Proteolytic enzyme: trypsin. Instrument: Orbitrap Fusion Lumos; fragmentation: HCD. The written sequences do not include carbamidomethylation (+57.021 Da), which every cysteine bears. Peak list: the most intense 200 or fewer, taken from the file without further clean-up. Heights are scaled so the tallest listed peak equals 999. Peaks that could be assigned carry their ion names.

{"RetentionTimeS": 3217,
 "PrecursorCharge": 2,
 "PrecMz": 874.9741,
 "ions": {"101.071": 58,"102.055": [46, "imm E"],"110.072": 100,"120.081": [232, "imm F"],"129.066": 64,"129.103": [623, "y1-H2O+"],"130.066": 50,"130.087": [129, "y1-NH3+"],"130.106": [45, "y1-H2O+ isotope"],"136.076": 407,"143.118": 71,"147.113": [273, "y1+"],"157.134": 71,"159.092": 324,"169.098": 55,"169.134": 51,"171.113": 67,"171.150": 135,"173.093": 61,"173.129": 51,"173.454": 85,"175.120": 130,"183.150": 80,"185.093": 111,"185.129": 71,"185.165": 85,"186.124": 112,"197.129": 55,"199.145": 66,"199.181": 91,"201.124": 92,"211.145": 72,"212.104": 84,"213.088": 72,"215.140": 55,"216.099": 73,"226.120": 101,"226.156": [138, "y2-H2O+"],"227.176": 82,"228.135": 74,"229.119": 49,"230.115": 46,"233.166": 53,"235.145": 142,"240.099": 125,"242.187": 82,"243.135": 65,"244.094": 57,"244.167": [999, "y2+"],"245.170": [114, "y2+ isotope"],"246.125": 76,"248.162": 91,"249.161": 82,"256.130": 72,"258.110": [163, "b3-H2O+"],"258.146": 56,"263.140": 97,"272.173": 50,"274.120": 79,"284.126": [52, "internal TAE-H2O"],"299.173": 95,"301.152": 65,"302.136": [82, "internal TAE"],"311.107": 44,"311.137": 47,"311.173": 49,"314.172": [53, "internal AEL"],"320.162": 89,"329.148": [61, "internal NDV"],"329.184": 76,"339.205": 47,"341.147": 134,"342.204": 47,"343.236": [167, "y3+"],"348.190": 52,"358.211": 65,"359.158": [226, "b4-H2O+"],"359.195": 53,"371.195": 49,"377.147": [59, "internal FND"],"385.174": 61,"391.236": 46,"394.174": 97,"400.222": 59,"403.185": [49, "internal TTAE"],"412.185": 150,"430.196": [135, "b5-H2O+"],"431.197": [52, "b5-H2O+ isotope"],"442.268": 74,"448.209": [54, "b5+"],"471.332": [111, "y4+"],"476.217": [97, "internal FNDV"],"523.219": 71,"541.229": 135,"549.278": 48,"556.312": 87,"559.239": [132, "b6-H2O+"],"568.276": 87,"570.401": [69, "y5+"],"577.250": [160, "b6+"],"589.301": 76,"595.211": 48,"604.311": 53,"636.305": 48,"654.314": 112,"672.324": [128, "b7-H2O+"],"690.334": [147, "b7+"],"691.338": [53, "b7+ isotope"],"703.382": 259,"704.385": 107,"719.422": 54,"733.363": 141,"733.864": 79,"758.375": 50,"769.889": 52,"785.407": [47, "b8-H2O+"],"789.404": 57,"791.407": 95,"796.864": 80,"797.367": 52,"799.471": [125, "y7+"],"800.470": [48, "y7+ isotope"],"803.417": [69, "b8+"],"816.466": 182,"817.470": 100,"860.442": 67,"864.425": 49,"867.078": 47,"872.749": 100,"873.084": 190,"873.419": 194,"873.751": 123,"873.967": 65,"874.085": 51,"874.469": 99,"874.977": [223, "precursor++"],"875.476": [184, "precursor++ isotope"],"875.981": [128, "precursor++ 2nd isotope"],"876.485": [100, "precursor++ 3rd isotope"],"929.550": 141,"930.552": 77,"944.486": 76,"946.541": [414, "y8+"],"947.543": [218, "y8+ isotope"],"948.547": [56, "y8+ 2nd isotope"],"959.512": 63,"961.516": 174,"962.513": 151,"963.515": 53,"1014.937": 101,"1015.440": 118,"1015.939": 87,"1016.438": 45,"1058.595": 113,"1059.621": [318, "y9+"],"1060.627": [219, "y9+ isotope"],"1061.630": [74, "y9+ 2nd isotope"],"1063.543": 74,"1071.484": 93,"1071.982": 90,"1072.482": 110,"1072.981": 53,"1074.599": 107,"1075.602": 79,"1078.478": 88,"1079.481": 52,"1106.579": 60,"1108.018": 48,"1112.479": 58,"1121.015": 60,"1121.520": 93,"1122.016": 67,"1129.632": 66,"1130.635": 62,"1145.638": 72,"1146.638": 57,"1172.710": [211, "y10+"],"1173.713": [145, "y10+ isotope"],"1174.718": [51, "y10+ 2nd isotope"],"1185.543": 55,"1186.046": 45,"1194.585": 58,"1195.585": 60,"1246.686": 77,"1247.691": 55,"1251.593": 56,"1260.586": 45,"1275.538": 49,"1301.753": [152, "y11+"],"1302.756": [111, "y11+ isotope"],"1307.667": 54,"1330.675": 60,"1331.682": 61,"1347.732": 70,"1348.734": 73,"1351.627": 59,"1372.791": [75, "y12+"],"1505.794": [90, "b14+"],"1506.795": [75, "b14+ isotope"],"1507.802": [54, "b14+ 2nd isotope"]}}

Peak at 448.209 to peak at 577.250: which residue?
Measured gap 129.041 versus residue mass 129.043: a match to glutamate (E).

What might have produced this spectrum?
SSTTAELIFNDVKVPK (0.99)
Likely co-fragmented peptide: NTIIIMTSNEGSSIIR (2+), giving y1+ 175.120, b2+ 216.099, b3+ 329.184, b4+ 442.268, b8+ 874.469, y10+ 1063.543, y11+ 1194.585, y12+ 1307.667